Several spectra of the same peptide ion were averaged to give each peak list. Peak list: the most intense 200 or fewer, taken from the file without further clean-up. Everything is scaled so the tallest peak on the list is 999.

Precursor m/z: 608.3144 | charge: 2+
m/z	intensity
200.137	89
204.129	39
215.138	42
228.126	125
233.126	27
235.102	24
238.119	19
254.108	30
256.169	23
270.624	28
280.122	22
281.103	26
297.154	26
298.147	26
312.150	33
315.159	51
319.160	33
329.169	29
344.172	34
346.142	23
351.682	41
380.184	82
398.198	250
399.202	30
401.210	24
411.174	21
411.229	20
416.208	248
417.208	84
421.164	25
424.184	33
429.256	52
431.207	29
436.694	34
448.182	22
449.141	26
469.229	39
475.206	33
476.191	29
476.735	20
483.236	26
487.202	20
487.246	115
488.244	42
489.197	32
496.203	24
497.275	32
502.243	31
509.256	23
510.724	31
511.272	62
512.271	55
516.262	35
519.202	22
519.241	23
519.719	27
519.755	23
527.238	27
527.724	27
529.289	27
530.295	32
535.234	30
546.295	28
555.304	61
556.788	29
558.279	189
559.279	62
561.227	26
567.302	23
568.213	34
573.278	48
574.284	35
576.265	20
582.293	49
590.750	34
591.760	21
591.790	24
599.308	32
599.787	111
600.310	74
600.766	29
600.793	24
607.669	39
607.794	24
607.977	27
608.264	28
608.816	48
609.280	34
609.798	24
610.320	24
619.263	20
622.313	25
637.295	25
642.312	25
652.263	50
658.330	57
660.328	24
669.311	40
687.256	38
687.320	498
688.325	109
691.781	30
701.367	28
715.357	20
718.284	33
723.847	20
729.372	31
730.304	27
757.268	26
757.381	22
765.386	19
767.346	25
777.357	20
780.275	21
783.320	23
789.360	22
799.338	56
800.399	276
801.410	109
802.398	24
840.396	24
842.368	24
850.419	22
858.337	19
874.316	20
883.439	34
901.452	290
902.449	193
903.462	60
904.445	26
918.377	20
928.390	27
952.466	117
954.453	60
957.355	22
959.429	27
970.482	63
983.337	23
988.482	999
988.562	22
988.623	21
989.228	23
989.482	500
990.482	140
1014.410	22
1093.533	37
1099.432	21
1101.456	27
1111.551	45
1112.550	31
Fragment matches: 204.129 -> y2 +GK | 319.160 -> y3 +D | 487.246 -> y5 +AP | 558.279 -> y6 +A | 687.320 -> y7 +E | 344.172 -> y7(2+) | 901.452 -> y9 +TL | 988.482 -> y10 +S | 228.126 -> b2 +NI | 315.159 -> b3 +S | 416.208 -> b4 +T | 529.289 -> b5 +L | 658.330 -> b6 +E | 729.372 -> b7 +A | 800.399 -> b8 +A | 469.229 -> y5-H2O | 669.311 -> y7-H2O | 883.439 -> y9-H2O | 970.482 -> y10-H2O | 297.154 -> b3-H2O | 398.198 -> b4-H2O | 511.272 -> b5-H2O | 200.137 -> a2 | 701.367 -> a7 | 599.308 -> precursor-H2O(2+) | 599.787 -> precursor-NH3(2+) | 215.138 -> TL internal | 431.207 -> STLE internal | 399.202 -> b4-H2O 13C | 417.208 -> b4 13C | 488.244 -> y5 13C | 559.279 -> y6 13C | 688.325 -> y7 13C | 801.410 -> b8 13C | 902.449 -> y9 13C | 903.462 -> y9 13C2
ID: NISTLEAAPDGK [very strong, 99%]
Formula: C51H86N14O20
Calculated monoisotopic mass: 1214.6143 Da
Matched intensity: 53%
Backbone bonds with an ion: 9 of 11

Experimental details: Organism: Zea mays. Method used for fragmentation: CID.